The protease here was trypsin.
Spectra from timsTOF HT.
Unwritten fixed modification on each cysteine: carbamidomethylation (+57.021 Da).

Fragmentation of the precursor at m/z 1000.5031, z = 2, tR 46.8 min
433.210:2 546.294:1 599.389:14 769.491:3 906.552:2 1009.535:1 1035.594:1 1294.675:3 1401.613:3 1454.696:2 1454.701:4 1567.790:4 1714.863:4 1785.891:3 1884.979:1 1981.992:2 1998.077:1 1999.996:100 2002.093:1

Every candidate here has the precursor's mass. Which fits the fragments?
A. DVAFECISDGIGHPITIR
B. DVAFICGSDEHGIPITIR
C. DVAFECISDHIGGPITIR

Which one? B, DVAFICGSDEHGIPITIR. Ion types: b and y; matched: 8 for A, 13 for B and 7 for C.

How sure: firm
Fragment assignments: 433.210 [b4], 546.294 [b5], 599.389 [y5], 769.491 [y7], 906.552 [y8], 1035.594 [y9], 1294.675 [y12], 1401.613 [b13], 1454.701 [y13], 1567.790 [y14], 1714.863 [y15], 1785.891 [y16], 1884.979 [y17], 1999.996 [parent]